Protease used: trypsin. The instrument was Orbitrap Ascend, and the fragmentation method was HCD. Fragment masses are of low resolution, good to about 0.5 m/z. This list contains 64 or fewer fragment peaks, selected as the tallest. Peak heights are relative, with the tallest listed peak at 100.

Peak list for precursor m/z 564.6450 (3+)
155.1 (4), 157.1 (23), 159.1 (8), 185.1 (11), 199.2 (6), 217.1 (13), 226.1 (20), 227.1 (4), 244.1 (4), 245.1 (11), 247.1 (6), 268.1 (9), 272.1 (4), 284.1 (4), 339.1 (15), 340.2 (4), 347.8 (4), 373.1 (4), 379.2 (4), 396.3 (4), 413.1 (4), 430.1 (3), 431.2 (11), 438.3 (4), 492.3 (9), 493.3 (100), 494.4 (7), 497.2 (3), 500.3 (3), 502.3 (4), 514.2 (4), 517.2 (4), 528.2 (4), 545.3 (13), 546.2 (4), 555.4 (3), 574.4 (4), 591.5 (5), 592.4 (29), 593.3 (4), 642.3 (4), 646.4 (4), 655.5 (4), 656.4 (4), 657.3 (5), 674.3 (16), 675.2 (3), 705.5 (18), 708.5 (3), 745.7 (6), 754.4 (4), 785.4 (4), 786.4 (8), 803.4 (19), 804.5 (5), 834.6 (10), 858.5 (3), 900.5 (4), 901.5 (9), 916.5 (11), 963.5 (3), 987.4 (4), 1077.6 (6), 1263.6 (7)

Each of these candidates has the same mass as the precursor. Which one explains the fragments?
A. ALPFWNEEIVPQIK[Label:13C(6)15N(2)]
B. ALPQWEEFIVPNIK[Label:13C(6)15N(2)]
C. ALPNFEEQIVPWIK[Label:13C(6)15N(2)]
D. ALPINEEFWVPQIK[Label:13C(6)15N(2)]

Which one? A, ALPFWNEEIVPQIK[Label:13C(6)15N(2)]. Matched b and y ions: 15 for A, 6 for B, 6 for C and 10 for D.

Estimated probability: 0.99
Annotation:
- 155.1: y1
- 268.1: y2
- 396.3: y3
- 493.3: y4
- 592.4: y5
- 705.5: y6
- 834.6: y7
- 963.5: y8
- 1077.6: y9
- 1263.6: y10
- 754.4: y12^2
- 185.1: b2
- 858.5: b7
- 987.4: b8
- 379.2: y3-NH3
- 574.4: y5-H2O
- 591.5: b10-H2O^2
- 157.1: a2
- 159.1: Imm-W
- 593.3: y5 iso1